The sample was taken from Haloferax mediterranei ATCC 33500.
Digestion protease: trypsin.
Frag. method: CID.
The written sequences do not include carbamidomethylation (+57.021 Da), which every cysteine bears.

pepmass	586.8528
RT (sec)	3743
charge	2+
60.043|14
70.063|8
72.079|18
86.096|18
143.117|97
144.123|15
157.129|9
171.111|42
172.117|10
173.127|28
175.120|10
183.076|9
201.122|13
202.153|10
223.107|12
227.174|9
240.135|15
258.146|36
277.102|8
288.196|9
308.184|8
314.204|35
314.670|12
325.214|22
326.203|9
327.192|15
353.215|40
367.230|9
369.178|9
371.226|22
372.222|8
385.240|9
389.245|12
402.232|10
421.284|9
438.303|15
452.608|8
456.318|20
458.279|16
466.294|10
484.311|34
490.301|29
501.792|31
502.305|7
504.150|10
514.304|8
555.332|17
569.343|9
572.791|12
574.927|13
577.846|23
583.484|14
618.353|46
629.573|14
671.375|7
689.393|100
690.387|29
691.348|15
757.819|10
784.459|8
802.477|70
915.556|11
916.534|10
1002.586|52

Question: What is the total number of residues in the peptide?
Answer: 11 residues long.

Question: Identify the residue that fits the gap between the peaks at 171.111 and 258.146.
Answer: A residue mass of 87.032, that of serine (S), matches the observed gap of 87.035.

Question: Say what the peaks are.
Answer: 175.120: y1, 288.196: y2, 389.245: y3, 490.301: y4, 618.353: y5, 689.393: y6, 802.477: y7, 915.556: y8, 458.279: y8²⁺, 1002.586: y9, 501.792: y9²⁺, 171.111: b2, 258.146: b3, 371.226: b4, 484.311: b5, 784.459: b8, 372.222: y3-NH3, 671.375: y6-H2O, 240.135: b3-H2O, 353.215: b4-H2O, 466.294: b5-H2O, 143.117: a2, 456.318: a5, 577.846: precursor-H2O²⁺, 173.127: int. SL-CO, 201.122: int. SL, 227.174: int. LL, 314.204: int. SLL, 385.240: int. SLLA, 60.043: imm(S), 72.079: imm(V), 86.096: imm(L/I)

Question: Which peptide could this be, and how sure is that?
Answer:
#1 AVSLLAQTTLR (prob. 0.99)